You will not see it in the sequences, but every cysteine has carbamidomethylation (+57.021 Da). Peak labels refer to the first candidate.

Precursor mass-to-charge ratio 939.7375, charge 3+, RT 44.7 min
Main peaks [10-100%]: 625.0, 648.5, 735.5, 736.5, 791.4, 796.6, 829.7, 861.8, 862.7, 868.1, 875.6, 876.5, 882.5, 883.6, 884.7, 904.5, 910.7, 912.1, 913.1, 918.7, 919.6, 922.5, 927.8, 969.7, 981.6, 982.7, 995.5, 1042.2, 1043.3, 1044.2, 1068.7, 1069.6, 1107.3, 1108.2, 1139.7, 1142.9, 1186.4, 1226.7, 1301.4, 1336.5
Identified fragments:
648.5,y6
735.5,y7
882.5,y8
981.6,y9
1068.7,y10
1139.7,y11
1226.7,y12
912.1,y17++
969.7,y18++
1043.3,y19++
1107.3,y20++
1142.9,y21++
1186.4,y22++
791.4,y22+++
829.7,y23+++
1301.4,y24++
868.1,y24+++
995.5,b9
796.6,b14++
875.6,b16++
1042.2,b19++
1336.5,b25++
736.5,y7 isotope
883.6,y8 isotope
982.7,y9 isotope
1069.6,y10 isotope
Possible peptides: {"SEDDSAKFDSNEEDSASVFSPSFGLK with a sodium ion in place of a proton (+21.982 Da); the site is not settled": "90%"}
Taxon: Homo sapiens

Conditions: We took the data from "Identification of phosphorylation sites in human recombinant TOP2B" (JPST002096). Taxon: Homo sapiens. Conditions of this sample: strain: HEK293 (protein source); material: recombinant deubiquitinated TOP2B protein, gel band; method: nano C18 LC-MS/MS, LTQ-Orbitrap Velos Pro, CID top-10. The protein sample was treated with trypsin for digestion. Frag. method: CID. Expect fragment mass errors of up to 0.5 m/z.